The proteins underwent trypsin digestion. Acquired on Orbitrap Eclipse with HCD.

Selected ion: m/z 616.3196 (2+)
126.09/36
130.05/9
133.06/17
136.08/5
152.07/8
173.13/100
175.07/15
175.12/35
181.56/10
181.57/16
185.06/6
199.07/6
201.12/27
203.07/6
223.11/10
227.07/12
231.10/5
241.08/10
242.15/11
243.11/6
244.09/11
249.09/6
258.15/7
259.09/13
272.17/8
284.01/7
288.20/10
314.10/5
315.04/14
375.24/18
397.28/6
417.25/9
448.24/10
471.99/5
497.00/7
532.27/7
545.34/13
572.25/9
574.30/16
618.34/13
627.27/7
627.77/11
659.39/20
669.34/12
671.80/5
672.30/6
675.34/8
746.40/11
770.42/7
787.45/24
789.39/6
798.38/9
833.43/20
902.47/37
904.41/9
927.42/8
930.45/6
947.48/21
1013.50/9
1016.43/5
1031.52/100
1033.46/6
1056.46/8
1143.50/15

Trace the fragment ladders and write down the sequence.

The precursor at m/z 616.3196 with charge 2+ has a neutral mass of 1230.625 Da.

Start at 19.018 (water plus a proton) and follow the y series from the C-terminus:
y1 175.12: +156.10 = R
y2 288.20: +113.08 = L/I
y3 375.24: +87.04 = S
y? 545.34: +170.10 = possibly A + V, or G + L/I (order not shown)
y? 659.39: +114.05 = N
y? 787.45: +128.06 = Q
y? 902.47: +115.02 = D
y? 1031.52: +129.05 = E
Intact peptide (MH+) less the final y ion: 200.11 = possibly L/I + S, or T + V (order not shown)

Partial sequence: [200.11]EDQN[170.10]SLR. I and L are not distinguished.

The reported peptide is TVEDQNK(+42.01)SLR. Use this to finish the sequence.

Gap 200.11 -> TV (200.116)
Gap 170.10 -> K(+42.01) (170.106)
Calculated mass 1230.620 Da; observed 1230.625 Da.

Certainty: high
Annotation: y1 at 175.12 | y2 at 288.20 | y3 at 375.24 | y4 at 545.34 | y5 at 659.39 | y6 at 787.45 | y7 at 902.47 | y8 at 1031.52 | b2 at 201.12 | y6-NH3 at 770.42 | y8-H2O at 1013.50 | a2 at 173.13 | int. QN at 243.11 | int. DQ at 244.09 | int. K(+42.01)S at 258.15 | imm K(ac)-NH3 at 126.09